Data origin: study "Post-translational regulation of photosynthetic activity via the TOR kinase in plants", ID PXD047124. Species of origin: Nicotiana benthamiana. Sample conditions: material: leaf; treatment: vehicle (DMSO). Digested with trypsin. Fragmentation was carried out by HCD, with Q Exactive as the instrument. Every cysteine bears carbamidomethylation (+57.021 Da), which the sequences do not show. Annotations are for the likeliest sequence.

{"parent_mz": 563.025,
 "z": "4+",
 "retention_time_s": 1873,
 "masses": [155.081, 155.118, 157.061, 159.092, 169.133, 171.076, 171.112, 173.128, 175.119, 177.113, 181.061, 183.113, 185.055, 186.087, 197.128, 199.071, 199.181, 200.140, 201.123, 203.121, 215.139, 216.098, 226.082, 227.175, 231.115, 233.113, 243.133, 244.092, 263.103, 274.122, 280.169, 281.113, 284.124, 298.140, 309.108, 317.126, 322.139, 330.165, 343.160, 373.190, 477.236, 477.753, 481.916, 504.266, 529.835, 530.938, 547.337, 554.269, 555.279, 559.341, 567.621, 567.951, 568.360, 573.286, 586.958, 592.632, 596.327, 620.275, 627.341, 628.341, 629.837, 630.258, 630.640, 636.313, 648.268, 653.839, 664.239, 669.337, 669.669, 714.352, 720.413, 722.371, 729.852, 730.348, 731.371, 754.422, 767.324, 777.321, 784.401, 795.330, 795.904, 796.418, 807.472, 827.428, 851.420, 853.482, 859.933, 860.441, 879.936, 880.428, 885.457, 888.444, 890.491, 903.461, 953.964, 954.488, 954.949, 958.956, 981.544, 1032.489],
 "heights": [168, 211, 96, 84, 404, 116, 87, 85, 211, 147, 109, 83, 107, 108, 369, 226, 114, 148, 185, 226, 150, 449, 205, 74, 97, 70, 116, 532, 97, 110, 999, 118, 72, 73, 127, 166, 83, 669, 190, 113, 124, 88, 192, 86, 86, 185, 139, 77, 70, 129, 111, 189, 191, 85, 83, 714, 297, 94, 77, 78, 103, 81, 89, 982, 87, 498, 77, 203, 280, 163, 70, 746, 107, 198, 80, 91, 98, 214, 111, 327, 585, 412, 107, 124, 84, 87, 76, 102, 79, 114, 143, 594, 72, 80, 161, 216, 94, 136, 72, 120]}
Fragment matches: 171.112 int LG; 175.119 y1; 186.087 int GQ; 203.121 int VM-CO; 216.098 a2; 226.082 b2-H2O; 231.115 int VM; 244.092 b2; 280.169 y4++; 317.126 int MGQ; 343.160 b3; 481.916 y12+++; 504.266 y8++; 530.938 y13+++; 592.632 y15+++; 596.327 y10++; 636.313 y16+++; 653.839 y11++; 669.337 y17+++; 669.669 y17+++ 13C; 714.352 y6-NH3; 722.371 y12++; 795.904 y13++; 827.428 y7-NH3; 851.420 y14-NH3++; 859.933 y14++; 860.441 y14++ 13C; 879.936 y15-NH3++; 888.444 y15++; 953.964 y16++
Suggested sequence: NEVMGQFHDALYLGDVRER
Confidence in the match: 0.99
Alternatives: none
Modified residues: none
Molecular formula: C97H149N29O31S
Calculated monoisotopic mass: 2248.0695 Da
Matched intensity: 50%
Precursor neutral mass: 2248.071 Da